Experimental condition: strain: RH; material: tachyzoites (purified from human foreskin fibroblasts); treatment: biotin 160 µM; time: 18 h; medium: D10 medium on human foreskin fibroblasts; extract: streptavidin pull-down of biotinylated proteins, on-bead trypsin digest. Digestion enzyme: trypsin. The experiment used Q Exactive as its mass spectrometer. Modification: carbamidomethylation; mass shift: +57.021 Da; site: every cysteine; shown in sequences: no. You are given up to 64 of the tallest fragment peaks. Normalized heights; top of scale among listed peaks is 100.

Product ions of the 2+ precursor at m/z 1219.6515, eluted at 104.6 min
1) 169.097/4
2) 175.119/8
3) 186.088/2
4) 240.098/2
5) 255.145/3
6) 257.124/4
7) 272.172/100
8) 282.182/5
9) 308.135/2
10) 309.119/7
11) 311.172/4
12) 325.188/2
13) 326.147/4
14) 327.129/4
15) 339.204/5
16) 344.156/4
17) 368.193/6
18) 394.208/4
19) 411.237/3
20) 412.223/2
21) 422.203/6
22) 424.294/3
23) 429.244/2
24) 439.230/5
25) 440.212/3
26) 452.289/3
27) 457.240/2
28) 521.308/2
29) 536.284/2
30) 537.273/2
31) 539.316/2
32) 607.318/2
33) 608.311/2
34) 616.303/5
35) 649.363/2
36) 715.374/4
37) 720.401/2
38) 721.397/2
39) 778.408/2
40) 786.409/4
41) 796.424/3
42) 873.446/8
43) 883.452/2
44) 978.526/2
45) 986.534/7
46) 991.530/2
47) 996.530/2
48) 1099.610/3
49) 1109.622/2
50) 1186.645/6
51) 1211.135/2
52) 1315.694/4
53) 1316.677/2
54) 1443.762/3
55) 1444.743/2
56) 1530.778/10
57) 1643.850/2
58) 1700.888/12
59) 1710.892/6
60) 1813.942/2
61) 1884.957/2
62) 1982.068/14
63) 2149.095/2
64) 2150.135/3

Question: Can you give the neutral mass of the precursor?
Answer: A neutral mass of 2437.288 Da follows from (m/z − 1.00728) × 2.

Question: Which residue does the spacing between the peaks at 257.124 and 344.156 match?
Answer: For a gap of 87.032, the match is serine (S), with residue mass 87.032.

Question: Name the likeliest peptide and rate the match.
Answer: QGASLPALGLSQESILSAVQTDPR
P(correct): 99%
Other candidates: none close

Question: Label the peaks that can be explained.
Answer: 169.097 -> int(PA), 175.119 -> y_1, 186.088 -> b_2, 240.098 -> b_3-17, 255.145 -> y_2-17, 257.124 -> b_3, 272.172 -> y_2, 282.182 -> int(LPA), 326.147 -> b_4-18, 327.129 -> b_4-17, 339.204 -> int(PALG), 344.156 -> b_4, 429.244 -> a_5, 439.230 -> b_5-18, 440.212 -> b_5-17, 452.289 -> int(PALGL), 457.240 -> b_5, 536.284 -> b_6-18, 537.273 -> b_6-17, 539.316 -> int(PALGLS), 607.318 -> b_7-18, 608.311 -> b_7-17, 616.303 -> y_5, 715.374 -> y_6, 720.401 -> b_8-18, 721.397 -> b_8-17, 778.408 -> b_9-17, 786.409 -> y_7, 873.446 -> y_8, 978.526 -> b_11-17, 986.534 -> y_9, 991.530 -> y_19^2, 1099.610 -> y_10, 1186.645 -> y_11, 1211.135 -> prec-17^2, 1315.694 -> y_12, 1443.762 -> y_13, 1530.778 -> y_14, 1643.850 -> y_15, 1700.888 -> y_16, 1982.068 -> y_19, 2149.095 -> b_22-18

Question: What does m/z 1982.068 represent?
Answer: Identity of m/z 1982.068: y_19 - the last 19 residues (PALGLSQESILSAVQTDPR), charge 1+.